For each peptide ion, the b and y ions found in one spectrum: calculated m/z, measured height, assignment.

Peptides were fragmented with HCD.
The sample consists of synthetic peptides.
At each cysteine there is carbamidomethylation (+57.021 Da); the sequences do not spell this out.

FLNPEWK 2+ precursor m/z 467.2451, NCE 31
147.113|0.10 (y1)
261.160|0.43 (b2)
280.147|0.03 (y4++)
333.192|0.92 (y2)
337.169|0.01 (y5++)
375.203|0.08 (b3)
462.235|0.11 (y3)
559.287|1.00 (y4)
673.330|0.95 (y5)
786.414|0.30 (y6)

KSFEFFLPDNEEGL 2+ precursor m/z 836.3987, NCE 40
132.102|1.00 (y1)
189.123|0.92 (y2)
216.134|0.19 (b2)
318.166|0.11 (y3)
363.203|0.31 (b3)
492.245|0.46 (b4)
639.314|0.51 (b5)
773.331|0.40 (y7)
786.382|0.62 (b6)
899.466|0.89 (b7)
1111.546|0.12 (b9)
1225.589|0.06 (b10)

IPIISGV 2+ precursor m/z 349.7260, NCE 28
118.086|0.32 (y1)
211.144|0.87 (b2)
324.228|0.31 (b3)
375.224|0.36 (y4)
488.308|1.00 (y5)
581.366|0.09 (b6)

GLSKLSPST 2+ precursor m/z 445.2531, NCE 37
120.066|1.00 (y1)
171.113|0.50 (b2)
207.098|0.17 (y2)
258.145|0.14 (b3)
293.682|0.01 (b6++)
304.150|0.51 (y3)
386.240|0.09 (b4)
391.182|0.21 (y4)
499.324|0.24 (b5)
504.266|0.02 (y5)
586.356|0.67 (b6)
632.361|0.05 (y6)
719.393|0.19 (y7)
770.441|0.03 (b8)

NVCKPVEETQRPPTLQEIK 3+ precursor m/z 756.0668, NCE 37
147.113|0.44 (y1)
214.119|0.41 (b2)
260.197|0.41 (y2)
374.149|0.30 (b3)
389.239|0.13 (y3)
671.333|0.07 (b11++)
720.396|0.08 (y12++)
784.918|0.11 (y13++)
818.909|0.06 (b14++)
834.452|0.11 (y14++)
882.978|1.00 (y15++)
925.535|0.24 (y8)
939.481|0.08 (b16++)
947.026|0.13 (y16++)
1027.041|0.12 (y17++)
1209.695|0.06 (y10)
1310.743|0.11 (y11)
1439.785|0.10 (y12)
1568.828|0.05 (y13)
1667.896|0.05 (y14)
1764.949|0.11 (y15)

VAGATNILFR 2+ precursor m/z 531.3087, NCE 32
171.113|0.28 (b2)
175.119|0.13 (y1)
228.134|0.19 (b3)
299.171|0.03 (b4)
322.187|0.10 (y2)
400.219|0.02 (b5)
435.271|0.19 (y3)
548.355|0.09 (y4)
662.398|0.18 (y5)
763.446|0.35 (y6)
834.483|0.11 (y7)
891.505|1.00 (y8)
962.542|0.43 (y9)

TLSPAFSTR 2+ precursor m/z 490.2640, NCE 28
175.119|0.05 (y1)
215.139|0.38 (b2)
276.167|0.01 (y2)
302.171|0.13 (b3)
339.682|0.33 (y6++)
363.199|0.05 (y3)
383.198|0.24 (y7++)
510.267|0.13 (y4)
581.304|0.13 (y5)
678.357|0.64 (y6)
765.389|1.00 (y7)
878.473|0.01 (y8)

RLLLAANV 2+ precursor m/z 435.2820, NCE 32
118.086|0.17 (y1)
232.129|0.11 (y2)
270.192|0.02 (b2)
284.202|0.02 (b5++)
383.277|0.13 (b3)
496.361|0.49 (b4)
567.398|1.00 (b5)
638.435|0.55 (b6)
752.478|0.39 (b7)

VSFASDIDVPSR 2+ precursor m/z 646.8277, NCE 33
175.119|0.10 (y1)
187.108|0.19 (b2)
262.151|0.03 (y2)
334.176|0.11 (b3)
359.204|0.66 (y3)
405.213|0.05 (b4)
458.272|0.95 (y4)
573.299|0.46 (y5)
607.272|0.02 (b6)
686.383|0.43 (y6)
720.356|0.01 (b7)
801.410|0.37 (y7)
835.383|0.01 (b8)
888.442|1.00 (y8)
959.479|0.66 (y9)
1106.548|0.27 (y10)
1193.580|0.17 (y11)

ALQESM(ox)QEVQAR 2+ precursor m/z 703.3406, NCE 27
175.119|0.26 (y1)
185.128|0.54 (b2)
246.156|0.57 (y2)
313.187|0.67 (b3)
374.215|0.99 (y3)
439.213|0.06 (y7++)
442.230|0.32 (b4)
473.283|0.58 (y4)
482.729|0.11 (y8++)
529.262|0.10 (b5)
547.251|0.04 (y9++)
611.280|1.00 (y10++)
667.822|0.17 (y11++)
676.297|0.07 (b6)
730.384|0.49 (y6)
804.356|0.07 (b7)
877.420|0.34 (y7)
933.398|0.10 (b8)
964.452|0.92 (y8)
1032.467|0.10 (b9)
1093.494|0.89 (y9)
1160.525|0.04 (b10)
1221.553|0.21 (y10)
1231.562|0.02 (b11)

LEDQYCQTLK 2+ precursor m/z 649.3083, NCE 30
147.113|0.14 (y1)
243.134|0.50 (b2)
260.197|0.08 (y2)
358.161|0.15 (b3)
361.245|0.13 (y3)
486.219|0.04 (b4)
489.303|0.11 (y4)
528.245|0.02 (y8++)
649.334|0.54 (y5)
812.397|0.55 (y6)
940.456|0.21 (y7)
1055.483|1.00 (y8)
1184.525|0.22 (y9)

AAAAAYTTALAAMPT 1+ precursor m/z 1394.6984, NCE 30
214.119|0.19 (b3)
217.118|0.11 (y2)
285.156|0.33 (b4)
356.193|0.43 (b5)
419.196|0.10 (y4)
490.233|0.15 (y5)
519.256|0.53 (b6)
603.317|0.15 (y6)
620.304|0.32 (b7)
674.354|0.22 (y7)
721.352|0.70 (b8)
792.389|0.67 (b9)
905.473|1.00 (b10)
976.510|0.67 (b11)
1047.547|0.22 (b12)

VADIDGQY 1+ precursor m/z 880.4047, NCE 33
171.113|0.15 (b2)
182.081|0.02 (y1)
286.140|1.00 (b3)
310.140|0.05 (y2)
367.161|0.02 (y3)
399.224|0.08 (b4)
482.188|0.02 (y4)
514.251|0.14 (b5)
571.272|0.03 (b6)
699.331|0.03 (b7)